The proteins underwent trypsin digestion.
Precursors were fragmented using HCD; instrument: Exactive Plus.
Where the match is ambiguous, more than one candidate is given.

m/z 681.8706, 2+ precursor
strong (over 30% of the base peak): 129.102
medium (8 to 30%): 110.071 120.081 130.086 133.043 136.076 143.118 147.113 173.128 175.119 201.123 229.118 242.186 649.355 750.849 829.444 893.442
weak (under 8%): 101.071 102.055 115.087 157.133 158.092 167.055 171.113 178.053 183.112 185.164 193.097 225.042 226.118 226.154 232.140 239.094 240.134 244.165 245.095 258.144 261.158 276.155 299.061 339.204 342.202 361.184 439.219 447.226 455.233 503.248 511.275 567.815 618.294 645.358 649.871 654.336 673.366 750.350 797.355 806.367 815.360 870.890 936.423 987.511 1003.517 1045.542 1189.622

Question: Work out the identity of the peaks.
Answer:
* 147.113 = y(1) +K
* 276.155 = y(2) +E
* 439.219 = y(3) +Y
* 649.355 = y(5) +PL
* 893.442 = y(7) +PM[+15.9949]
* 447.226 = y(7)++
* 511.275 = y(8)++ +K
* 567.815 = y(9)++ +L
* 229.118 = b(2) +LD
* 342.202 = b(3) +L
* 129.102 = y(1)-H2O
* 130.086 = y(1)-NH3
* 258.144 = y(2)-H2O
* 829.444 = y(7)-CH4SO
* 201.123 = a(2)
* 649.871 = precursor-CH4SO++
* 455.233 = int PM[+15.9949]PL
* 503.248 = int PLYE
* 618.294 = int PM[+15.9949]PLY
* 102.055 = Imm-E
* 136.076 = Imm-Y

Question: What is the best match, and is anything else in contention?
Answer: LDLKPM[+15.9949]PLYEK
ID confidence: very high, 99%

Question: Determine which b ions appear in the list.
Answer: b2 and b3.